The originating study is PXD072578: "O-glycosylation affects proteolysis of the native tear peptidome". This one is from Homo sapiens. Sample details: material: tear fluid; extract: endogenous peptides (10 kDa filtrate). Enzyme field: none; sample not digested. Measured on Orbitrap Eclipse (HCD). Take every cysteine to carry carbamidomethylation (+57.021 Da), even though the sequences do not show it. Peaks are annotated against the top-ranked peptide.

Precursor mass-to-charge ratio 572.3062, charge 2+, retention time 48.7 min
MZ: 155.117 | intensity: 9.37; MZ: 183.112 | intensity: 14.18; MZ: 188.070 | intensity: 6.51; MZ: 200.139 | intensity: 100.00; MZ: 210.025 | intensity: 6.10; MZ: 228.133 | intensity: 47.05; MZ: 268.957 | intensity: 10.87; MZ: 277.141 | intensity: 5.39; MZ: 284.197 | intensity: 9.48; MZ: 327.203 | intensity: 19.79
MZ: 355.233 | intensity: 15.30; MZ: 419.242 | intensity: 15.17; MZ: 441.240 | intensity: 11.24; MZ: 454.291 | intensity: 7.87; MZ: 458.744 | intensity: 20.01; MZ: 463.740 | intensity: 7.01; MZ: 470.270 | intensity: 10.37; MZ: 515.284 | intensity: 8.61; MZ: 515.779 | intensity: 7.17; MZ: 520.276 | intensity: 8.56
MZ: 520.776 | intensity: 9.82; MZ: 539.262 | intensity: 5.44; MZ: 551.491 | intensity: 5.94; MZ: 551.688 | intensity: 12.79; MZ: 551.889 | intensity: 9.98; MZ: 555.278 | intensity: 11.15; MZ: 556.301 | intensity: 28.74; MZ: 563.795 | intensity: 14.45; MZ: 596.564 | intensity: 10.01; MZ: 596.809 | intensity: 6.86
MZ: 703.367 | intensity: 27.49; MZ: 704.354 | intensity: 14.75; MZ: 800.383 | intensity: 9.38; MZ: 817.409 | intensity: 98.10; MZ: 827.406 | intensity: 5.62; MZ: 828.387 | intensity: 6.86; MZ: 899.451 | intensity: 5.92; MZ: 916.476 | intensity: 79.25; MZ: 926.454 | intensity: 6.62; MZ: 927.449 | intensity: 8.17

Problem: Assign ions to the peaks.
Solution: 419.24 is y3, 556.30 is y4, 703.37 is y5, 817.41 is y6, 916.48 is y7, 458.74 is y7 2+, 515.28 is y8 2+, 228.13 is b2, 327.20 is b3, 441.24 is b4, 800.38 is y6-NH3, 899.45 is y7-NH3, 200.14 is a2, 563.80 is precursor-NH3 2+, 555.28 is internal NFHR

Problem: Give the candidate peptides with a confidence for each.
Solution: {"NLVNFHRMI": "secure, 99%"}

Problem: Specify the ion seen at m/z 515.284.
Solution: m/z 515.284 is y8 2+: the last 8 residues (LVNFHRMI), charge 2+.